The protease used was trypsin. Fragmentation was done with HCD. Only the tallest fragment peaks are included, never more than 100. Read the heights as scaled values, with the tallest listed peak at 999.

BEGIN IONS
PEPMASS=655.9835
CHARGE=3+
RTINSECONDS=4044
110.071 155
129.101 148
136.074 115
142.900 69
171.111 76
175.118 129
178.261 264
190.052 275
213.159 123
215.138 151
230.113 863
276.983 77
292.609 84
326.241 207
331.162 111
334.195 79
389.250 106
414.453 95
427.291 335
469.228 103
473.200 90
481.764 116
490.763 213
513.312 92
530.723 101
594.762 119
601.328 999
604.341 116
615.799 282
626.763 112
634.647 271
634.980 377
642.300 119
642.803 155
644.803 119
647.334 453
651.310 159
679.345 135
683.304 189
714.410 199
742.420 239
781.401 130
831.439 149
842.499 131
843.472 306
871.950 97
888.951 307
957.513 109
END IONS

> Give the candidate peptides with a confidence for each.
[Acetyl]-M[Oxidation]DTSHEIHDKIPDTLR
Reliability: very strong
Other candidates: nothing close

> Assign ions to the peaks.
110.071 = imm(H), 175.118 = y1, 190.052 = b1, 389.250 = y3, 601.328 = y5, 604.341 = y10^2, 626.763 = b10^2, 634.647 = prec-CH4SO^3, 634.980 = prec-CH4SO^3 iso1, 683.304 = b11^2, 714.410 = y6, 842.499 = y7, 888.951 = y15^2